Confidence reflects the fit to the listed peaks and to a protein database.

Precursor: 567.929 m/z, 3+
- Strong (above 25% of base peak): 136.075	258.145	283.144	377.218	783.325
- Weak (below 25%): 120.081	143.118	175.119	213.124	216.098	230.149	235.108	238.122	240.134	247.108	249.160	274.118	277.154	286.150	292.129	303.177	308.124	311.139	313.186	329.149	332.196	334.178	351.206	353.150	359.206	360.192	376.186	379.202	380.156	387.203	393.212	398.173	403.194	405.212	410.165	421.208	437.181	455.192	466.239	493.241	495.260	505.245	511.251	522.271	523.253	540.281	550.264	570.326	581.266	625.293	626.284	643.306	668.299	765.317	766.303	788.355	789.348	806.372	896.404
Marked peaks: 175.119 -> y1 +R, 303.177 -> y2 +Q, 466.239 -> y3 +Y, 581.266 -> y4 +D, 668.299 -> y5 +S, 783.325 -> y6 +D, 896.404 -> y7 +L, 313.186 -> b3 +QAL, 643.306 -> b6 +NTD, 806.372 -> b7 +Y, 286.150 -> y2-17, 765.317 -> y6-18, 766.303 -> y6-17, 511.251 -> b5-17, 625.293 -> b6-18, 788.355 -> b7-18, 136.075 -> immonium Y
Peptide: QALNTDYLDSDYQR (99%)
Mods: none | Calculated monoisotopic mass: 1700.7642 Da | Backbone bonds with an ion: 9 of 13 | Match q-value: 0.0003 | Source protein: Endonuclease domain-containing 1 protein (ENDOD1, O94919) | Residues: 128-141 | Observed mass: 1700.765 Da

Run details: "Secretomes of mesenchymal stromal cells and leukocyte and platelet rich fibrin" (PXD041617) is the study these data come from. Material from Homo sapiens was analysed. Recorded for this sample: material: L-PRF conditioned medium; extract: conditioned medium, 3 kDa ultrafiltration. The digesting enzyme was trypsin. The fragmentation method was HCD, and the measurements were made on LTQ Orbitrap Elite.